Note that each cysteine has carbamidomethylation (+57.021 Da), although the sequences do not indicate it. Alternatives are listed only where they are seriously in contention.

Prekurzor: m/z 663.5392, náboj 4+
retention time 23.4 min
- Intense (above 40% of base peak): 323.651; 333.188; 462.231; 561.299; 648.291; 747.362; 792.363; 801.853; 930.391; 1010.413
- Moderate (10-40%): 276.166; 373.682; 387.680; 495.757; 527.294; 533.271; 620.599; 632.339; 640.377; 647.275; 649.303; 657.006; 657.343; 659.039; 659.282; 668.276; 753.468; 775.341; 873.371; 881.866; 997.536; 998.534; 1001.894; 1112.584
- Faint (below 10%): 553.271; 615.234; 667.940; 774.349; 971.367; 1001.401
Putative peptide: QYRTDQPCGDRFGYCDAVEASR
Reliability: high, 90%
Mods: only the fixed ones; Molecular formula: C109H163N35O39S2; Monoisotopic mass: 2650.1289 Da; Matched intensity: 69%; Bonds covered: 8 of 21; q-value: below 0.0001; Species: Caulobacter vibrioides; Precursor neutral mass: 2650.128 Da
Fragment ions: 462.231: y_4 | 561.299: y_5 | 930.391: y_16(2+) | 801.853: y_14(2+) | 323.651: b_5-18(2+) | 747.362: y_7 | 792.363: b_6 | 333.188: y_3 | 1010.413: b_16(2+) | 881.866: y_15(2+) | 632.339: y_6 | 647.275: b_5-17 | 659.282: precursor-17(4+) | 775.341: b_6-17 | 659.039: precursor-18(4+) | 1001.894: b_16-17(2+) | 620.599: y_16(3+) | 387.680: b_6-18(2+) | 1001.401: b_16-18(2+) | 774.349: b_6-18
Likely co-fragmented peptide: RQIEILEDGGKVDQETR, 3+, precursor 662.68. Ions: 276.166: y_2 | 527.294: b_4 | 533.271: y_4 | 640.377: b_5 | 648.291: y_5 | 997.536: b_8

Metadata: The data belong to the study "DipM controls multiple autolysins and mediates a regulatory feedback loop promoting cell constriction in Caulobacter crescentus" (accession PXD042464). The sample analysed here came from Caulobacter vibrioides. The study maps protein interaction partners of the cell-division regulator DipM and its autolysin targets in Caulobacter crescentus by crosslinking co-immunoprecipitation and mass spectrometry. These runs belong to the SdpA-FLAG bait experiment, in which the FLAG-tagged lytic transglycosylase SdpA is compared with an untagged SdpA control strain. Experimental condition: strain: NA1000 derivative; material: cells; extract: anti-FLAG co-immunoprecipitation after formaldehyde crosslinking. Proteolysis: trypsin. These are HCD spectra acquired on Q Exactive Plus.